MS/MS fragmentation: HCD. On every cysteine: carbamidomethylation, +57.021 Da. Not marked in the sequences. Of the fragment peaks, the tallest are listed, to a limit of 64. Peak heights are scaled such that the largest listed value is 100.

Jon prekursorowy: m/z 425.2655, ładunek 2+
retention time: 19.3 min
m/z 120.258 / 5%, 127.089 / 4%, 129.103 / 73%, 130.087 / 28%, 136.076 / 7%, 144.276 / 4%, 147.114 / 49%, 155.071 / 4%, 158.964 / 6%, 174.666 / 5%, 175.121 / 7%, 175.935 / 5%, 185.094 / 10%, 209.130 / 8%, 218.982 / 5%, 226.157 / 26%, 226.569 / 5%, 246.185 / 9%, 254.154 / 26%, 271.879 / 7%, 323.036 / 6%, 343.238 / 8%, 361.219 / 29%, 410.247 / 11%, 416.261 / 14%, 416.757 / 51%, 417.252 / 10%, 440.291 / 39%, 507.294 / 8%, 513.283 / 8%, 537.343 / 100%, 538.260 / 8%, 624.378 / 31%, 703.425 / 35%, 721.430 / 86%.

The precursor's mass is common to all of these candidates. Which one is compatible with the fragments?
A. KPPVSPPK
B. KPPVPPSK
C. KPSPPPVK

Answer: C (KPSPPPVK).

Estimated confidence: 99%
Ion assignments:
- y_5, 537.343
- y_7, 721.430
- y_1-H2O, 129.103
- precursor-NH3²⁺, 416.757
- y_1, 147.114
- y_4, 440.291
- b_7, 703.425
- y_6, 624.378
- y_7²⁺, 361.219
- y_1-NH3, 130.087
- b_2, 226.157
- b_5²⁺, 254.154
- precursor-H2O²⁺, 416.261
- b_4, 410.247
- int(PS), 185.094
- y_2, 246.185
- y_3, 343.238
- b_5, 507.294
- b_2-NH3, 209.130